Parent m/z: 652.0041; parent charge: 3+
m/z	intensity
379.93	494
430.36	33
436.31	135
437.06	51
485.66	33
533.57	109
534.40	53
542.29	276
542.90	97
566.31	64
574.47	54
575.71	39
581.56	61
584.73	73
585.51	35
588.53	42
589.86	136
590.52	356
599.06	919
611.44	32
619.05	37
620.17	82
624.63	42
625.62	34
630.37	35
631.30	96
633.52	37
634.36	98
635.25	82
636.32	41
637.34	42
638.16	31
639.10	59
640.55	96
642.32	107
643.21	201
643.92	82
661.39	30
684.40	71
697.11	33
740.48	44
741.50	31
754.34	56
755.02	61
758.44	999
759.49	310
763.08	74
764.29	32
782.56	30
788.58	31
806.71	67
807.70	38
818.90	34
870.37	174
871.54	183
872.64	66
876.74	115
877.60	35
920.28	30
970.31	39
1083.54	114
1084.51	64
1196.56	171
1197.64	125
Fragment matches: y8+ = 758.44 | b10++ = 599.06 | y8++ = 379.93 | y8+ isotope = 759.49 | b9++ = 542.29 | y9+ = 871.54 | y16++ = 870.37 | b10+ = 1196.56 | b10-H2O++ = 589.86 | y9++ = 436.31 | b10+ isotope = 1197.64 | b9+ = 1083.54 | b9-H2O++ = 533.57 | y12++ = 631.30 | b14++ = 763.08 | y9+ isotope = 872.64 | b9+ isotope = 1084.51 | y8-H2O+ = 740.48 | b8+ = 970.31 | y4+ = 430.36 | y15++ = 788.58 | y7+ = 661.39
Proposed peptide: NTYDKANYILPSGSSPVK [0.99]
Chemical formula: C87H136N22O29; Error: +3.1 ppm; Matched intensity: 63%; Bond coverage: 8 of 17; Neutral mass: 1952.990 Da; Residues whose order the peaks leave open: N1-T2, D4-A6, N7-Y8, S12-S14, S15-K18

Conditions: The biological material was derived from Magallana gigas. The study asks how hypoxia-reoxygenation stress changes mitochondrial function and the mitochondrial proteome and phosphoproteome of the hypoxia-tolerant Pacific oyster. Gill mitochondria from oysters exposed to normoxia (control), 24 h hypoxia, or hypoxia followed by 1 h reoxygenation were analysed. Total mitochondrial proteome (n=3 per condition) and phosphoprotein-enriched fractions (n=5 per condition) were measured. Experimental condition: material: gill mitochondria. The proteins had been digested by trypsin. Ions fragmented via CID. Fragment tolerance: 0.5 m/z.